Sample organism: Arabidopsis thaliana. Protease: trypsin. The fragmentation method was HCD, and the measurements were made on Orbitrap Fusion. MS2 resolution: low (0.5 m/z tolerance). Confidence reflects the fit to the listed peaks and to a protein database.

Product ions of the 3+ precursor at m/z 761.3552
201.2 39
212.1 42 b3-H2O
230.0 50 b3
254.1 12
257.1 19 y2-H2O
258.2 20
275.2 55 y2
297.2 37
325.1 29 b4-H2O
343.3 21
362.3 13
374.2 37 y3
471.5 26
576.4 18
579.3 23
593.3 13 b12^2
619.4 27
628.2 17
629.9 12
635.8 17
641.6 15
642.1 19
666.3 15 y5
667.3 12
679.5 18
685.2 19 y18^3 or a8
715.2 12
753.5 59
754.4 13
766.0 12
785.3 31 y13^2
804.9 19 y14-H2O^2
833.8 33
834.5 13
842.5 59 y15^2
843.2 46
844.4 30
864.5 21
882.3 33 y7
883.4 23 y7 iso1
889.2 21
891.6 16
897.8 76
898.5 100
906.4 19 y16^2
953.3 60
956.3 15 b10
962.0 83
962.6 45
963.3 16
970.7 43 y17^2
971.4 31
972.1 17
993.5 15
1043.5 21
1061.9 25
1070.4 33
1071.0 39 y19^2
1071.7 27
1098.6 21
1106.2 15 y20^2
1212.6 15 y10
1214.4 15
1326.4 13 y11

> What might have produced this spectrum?
AASLQQGGDKNDSQESYEVQK
ID confidence: 99%

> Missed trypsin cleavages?
The peptide has 1, after K10.